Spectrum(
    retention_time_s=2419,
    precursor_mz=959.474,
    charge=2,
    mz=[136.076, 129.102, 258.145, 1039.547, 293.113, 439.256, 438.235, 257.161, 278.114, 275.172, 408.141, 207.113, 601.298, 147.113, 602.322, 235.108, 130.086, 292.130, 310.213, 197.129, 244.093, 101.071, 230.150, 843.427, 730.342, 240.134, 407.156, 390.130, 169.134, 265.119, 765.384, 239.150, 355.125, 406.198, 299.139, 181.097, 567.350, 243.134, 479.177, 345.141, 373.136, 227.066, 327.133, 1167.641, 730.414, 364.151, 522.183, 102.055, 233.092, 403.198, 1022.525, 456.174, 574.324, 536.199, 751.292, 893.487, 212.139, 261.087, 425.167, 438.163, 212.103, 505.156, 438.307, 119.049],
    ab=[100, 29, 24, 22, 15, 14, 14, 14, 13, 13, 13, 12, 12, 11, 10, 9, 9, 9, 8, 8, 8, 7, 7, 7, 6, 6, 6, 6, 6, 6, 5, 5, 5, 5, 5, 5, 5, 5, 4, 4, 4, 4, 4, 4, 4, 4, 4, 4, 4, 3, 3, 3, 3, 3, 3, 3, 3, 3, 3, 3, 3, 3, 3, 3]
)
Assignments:
101.071 → imm Q
102.055 → imm E
129.102 → y1-H2O
130.086 → y1-NH3
136.076 → imm Y
147.113 → y1
169.134 → int(PV-CO)
197.129 → int(PV)
212.139 → int(TK-H2O)
230.150 → int(TK)
243.134 → int(LE)
244.093 → int(DQ)
257.161 → y2-H2O
258.145 → y2-NH3
265.119 → int(YE-CO)
275.172 → y2
278.114 → b2
292.130 → int(YQ)
293.113 → int(YE)
299.139 → int(YY-CO)
310.213 → int(PVL)
327.133 → int(YY)
345.141 → int(DQT)
355.125 → int(EDQ-H2O)
373.136 → int(EDQ)
390.130 → int(YED-H2O)
406.198 → int(LEY)
407.156 → b3
408.141 → int(YED)
438.163 → int(EYY-H2O)
438.235 → y3
438.307 → int(KPVL)
439.256 → int(PVLE)
456.174 → int(EYY)
522.183 → b4
536.199 → int(YEDQ)
601.298 → y4
602.322 → int(PVLEY)
730.342 → y5
751.292 → b6
765.384 → int(PVLEYY)
843.427 → y6
1022.525 → y8-NH3
1039.547 → y8
1167.641 → y9
Best match: [+43.0058]-AYEDQTKPVLEYYQK (firm)
PTMs: carbamylation on the N-terminus
Elemental formula: C87H128N20O29
Theoretical neutral mass: 1916.9156 Da
Intensity explained: 84%
Backbone bonds with an ion: 11 of 14
Protein: GTP:AMP phosphotransferase AK3, mitochondrial (AK3, Q9UIJ7)
Measured neutral mass: 1916.933 Da
Stretches of unproven order: A1-Y2, Q5-T6, P8-V9

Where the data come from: Sample: Homo sapiens. The sample: clinical group: histologically normal; time: adult; material: CD4+ T cells; extract: basic reversed-phase peptide fractionation; method: basic reversed-phase fractionation, LTQ Orbitrap Velos; fraction: 14. The protease used was trypsin. Ion dissociation was performed by HCD.